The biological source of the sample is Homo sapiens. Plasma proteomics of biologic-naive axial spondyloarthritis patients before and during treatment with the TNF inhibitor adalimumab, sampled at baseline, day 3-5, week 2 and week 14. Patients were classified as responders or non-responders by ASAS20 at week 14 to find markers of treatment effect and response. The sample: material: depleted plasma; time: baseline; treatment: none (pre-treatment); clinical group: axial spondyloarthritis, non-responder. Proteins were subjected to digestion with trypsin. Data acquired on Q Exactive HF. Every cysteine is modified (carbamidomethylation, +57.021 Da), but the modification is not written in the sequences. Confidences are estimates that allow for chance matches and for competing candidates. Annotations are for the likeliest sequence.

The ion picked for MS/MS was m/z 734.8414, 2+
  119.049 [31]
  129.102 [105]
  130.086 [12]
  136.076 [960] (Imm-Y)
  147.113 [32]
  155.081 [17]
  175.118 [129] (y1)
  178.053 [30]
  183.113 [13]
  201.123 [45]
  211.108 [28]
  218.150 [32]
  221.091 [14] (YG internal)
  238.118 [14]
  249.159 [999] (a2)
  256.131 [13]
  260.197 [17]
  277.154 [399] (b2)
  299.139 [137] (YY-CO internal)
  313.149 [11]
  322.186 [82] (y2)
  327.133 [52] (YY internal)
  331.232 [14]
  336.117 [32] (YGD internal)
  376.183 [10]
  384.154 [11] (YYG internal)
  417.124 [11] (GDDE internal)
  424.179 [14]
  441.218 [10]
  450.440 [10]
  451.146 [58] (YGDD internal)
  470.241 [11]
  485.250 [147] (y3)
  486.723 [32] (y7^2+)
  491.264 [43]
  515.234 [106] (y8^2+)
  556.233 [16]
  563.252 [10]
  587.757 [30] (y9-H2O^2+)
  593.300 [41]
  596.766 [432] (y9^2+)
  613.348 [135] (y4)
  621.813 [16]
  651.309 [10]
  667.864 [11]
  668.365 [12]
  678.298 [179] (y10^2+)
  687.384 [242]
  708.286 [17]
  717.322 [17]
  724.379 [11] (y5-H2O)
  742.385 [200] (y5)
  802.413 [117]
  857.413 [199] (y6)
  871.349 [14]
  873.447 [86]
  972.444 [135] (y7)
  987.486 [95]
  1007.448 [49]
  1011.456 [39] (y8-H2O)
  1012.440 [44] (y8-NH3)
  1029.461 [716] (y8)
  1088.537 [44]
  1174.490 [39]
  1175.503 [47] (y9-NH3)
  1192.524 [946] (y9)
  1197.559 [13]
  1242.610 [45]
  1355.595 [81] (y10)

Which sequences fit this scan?
LYYGDDEKYFR, near certain

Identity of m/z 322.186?
That's y2 at m/z 322.186, in other words the last 2 residues (FR), charge 1+.